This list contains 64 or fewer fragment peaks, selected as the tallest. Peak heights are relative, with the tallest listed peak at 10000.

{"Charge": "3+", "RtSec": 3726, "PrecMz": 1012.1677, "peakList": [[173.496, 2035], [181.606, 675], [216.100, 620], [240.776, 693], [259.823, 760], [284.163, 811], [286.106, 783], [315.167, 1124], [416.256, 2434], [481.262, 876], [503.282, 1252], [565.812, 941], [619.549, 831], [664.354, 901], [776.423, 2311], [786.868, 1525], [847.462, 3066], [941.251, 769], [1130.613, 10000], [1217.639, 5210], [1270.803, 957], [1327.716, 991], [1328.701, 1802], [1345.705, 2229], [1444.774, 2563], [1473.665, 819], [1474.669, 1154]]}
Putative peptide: LSTPLQTNC[Carboxymethyl]TASESVVQSPSVATTASPATK, probability 90%
Mods: carboxymethylation on C9
Precursor error: +0.0 ppm
Explained intensity: 79%
Bonds covered: 8 of 29
Protein: Aminoacyl tRNA synthase complex-interacting multifunctional protein 1 (Aimp1, P31230)
Position in protein: 82-111
Species: Mus musculus
Order taken from the database: L1-V15, P19-V21, T23-A25, P27-K30
Peak identities:
m/z 1130.61: y12
m/z 1217.64: y13
m/z 847.46: y9
m/z 1444.77: y15
m/z 416.26: y4
m/z 776.42: y8
m/z 1345.71: y14
m/z 1328.70: y14-NH3
m/z 503.28: y5
m/z 1474.67: b14-NH3
m/z 315.17: int(VQS)
m/z 1327.72: y14-H2O
m/z 565.81: y12²⁺
m/z 664.35: y14-H2O²⁺
m/z 1473.67: b14-H2O
m/z 284.16: b3-H2O
m/z 216.10: int(TN)

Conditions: The sample material stems from Mus musculus. Conditions of this sample: material: CD4+ T cells. Enzymatic digestion was performed using trypsin. The instrument used was Orbitrap Fusion.